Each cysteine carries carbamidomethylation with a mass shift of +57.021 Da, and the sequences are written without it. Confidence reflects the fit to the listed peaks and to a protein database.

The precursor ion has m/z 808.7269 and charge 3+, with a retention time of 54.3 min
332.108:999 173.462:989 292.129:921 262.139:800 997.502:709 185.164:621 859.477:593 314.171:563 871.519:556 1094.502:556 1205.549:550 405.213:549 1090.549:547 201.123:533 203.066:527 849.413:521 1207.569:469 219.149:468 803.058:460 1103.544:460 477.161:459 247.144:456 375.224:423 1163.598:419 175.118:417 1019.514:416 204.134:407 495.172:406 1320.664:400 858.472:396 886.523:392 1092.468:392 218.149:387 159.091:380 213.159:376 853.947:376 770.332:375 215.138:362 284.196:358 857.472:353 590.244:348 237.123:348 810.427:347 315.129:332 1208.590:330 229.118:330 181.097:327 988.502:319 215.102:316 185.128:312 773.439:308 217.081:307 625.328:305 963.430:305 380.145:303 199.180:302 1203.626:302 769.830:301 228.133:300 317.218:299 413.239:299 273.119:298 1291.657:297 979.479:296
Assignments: y2 +DK = 262.139, y3 +I = 375.224, y7 = 773.439, y8 +I = 886.523, y15 2+ = 853.947, y18 2+ +DAT = 997.502, b2 +SD = 203.066, b3 +E = 332.108, b14 2+ = 769.830, y18-H2O 2+ = 988.502, parent-NH3 3+ = 803.058, internal IEGL = 413.239, b14 2+ 13C = 770.332
Proposed peptide: SDEVDATHSPSFHQIEGLVIDK - highly likely, 90%
PTMs: none
Error: -0.7 ppm
Explained intensity: 23%
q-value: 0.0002
Neutral mass: 2423.159 Da

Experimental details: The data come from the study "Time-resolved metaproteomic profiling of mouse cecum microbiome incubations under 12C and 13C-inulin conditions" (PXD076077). Cleavage enzyme: trypsin. The instrument in this experiment was Orbitrap Fusion; ions were fragmented by HCD.